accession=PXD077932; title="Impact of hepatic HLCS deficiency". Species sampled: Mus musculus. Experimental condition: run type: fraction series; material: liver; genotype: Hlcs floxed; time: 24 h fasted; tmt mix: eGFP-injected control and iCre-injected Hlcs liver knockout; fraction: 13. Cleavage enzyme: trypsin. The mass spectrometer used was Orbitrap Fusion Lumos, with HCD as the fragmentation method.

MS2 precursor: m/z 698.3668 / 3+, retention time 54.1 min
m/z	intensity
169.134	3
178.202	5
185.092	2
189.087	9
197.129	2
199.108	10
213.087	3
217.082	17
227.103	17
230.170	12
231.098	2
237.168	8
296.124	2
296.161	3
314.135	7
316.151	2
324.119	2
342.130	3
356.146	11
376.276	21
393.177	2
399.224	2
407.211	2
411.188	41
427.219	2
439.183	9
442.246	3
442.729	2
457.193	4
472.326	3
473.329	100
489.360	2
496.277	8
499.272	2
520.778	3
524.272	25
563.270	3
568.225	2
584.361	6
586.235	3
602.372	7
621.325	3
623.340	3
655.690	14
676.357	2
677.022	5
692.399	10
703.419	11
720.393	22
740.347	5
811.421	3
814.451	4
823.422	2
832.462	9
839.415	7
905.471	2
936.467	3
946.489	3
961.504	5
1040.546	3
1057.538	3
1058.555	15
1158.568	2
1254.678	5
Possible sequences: {"SEVPPTDIPVPEETEPK(tmt)": "almost certain"}
Mods: a TMT 6/10/11-plex tag on K17
Molecular formula: C90[13C]4H150N19[15N]O33
Calculated monoisotopic mass: 2092.0779 Da
Mass error: +0.3 ppm
Share of listed intensity explained: 76%
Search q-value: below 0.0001
Precursor neutral mass: 2092.079 Da
Fragment assignments:
ion	m/z
y1 +K(tmt)	376.276
y2 +P	473.329
y2++	237.168
y3 +E	602.372
y4 +T	703.419
y5 +E	832.462
y6 +E	961.504
y7 +P	1058.555
y9 +PV	1254.678
b2 +SE	217.082
b3 +V	316.151
b8	839.415
b9 +P	936.467
y3-H2O	584.361
y5-H2O	814.451
y7-H2O	1040.546
y7-H2O++	520.778
a2	189.087
a8	811.421
internal-VP-CO	169.134
internal-VP	197.129
internal-PT	199.108
internal-ET-H2O	213.087
internal-PE	227.103
internal-ET	231.098
internal-PTD-H2O	296.124
internal-PPT	296.161
internal-PTD	314.135
internal-PEE	356.146
internal-PPTD	411.188
internal-PTDI	427.219
internal-PEET	457.193
internal-PPTDI	524.272
internal-PEETE	586.235
internal-PPTDIP	621.325
internal-PTDIPV	623.340
whole tag	230.170